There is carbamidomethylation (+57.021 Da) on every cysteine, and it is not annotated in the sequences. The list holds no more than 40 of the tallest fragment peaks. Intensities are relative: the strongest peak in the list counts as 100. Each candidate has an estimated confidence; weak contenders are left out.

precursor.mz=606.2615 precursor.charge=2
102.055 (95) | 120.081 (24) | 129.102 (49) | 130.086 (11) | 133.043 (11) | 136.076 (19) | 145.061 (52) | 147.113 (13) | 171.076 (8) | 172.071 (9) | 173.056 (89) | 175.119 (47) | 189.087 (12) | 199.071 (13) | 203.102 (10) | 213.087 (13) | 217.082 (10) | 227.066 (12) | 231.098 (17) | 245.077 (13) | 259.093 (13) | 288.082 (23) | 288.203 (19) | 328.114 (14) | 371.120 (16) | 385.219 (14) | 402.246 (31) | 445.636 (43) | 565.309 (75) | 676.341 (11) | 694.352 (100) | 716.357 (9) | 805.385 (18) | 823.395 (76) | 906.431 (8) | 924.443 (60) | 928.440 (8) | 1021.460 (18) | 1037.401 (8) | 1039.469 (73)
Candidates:
* (carb)-EDTEEYNLR [0.99]
Modified residues: carbamylation on the N-terminus | Chemical formula: C49H74N14O22 | Calculated monoisotopic mass: 1210.5102 Da | Matched intensity: 81% | Backbone bonds with an ion: 8 of 8 | From protein: Heterogeneous nuclear ribonucleoprotein A3 (HNRNPA3, P51991) | Location: 135-143 | Measured neutral mass: 1210.508 Da | Residues the ladder does not order: none
Identified fragments: 102.055 is immonium E; 136.076 is immonium Y; 145.061 is a1; 173.056 is b1; 175.119 is y1; 189.087 is internal DT-CO; 199.071 is internal DT-H2O; 203.102 is internal TE-CO; 213.087 is internal TE-H2O; 217.082 is internal DT; 231.098 is internal TE; 259.093 is internal EE; 288.082 is b2; 288.203 is y2; 371.120 is b3-H2O; 385.219 is y3-NH3; 402.246 is y3; 565.309 is y4; 676.341 is y5-H2O; 694.352 is y5; 805.385 is y6-H2O; 823.395 is y6; 906.431 is y7-H2O; 924.443 is y7; 1021.460 is y8-H2O; 1037.401 is b8; 1039.469 is y8

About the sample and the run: The sample material stems from Homo sapiens. Sample details: clinical group: histologically normal; time: adult; material: adrenal gland; extract: basic reversed-phase peptide fractionation; method: basic reversed-phase fractionation, LTQ Orbitrap Velos; fraction: 34. For digestion, trypsin was used. Fragment ions were generated by HCD.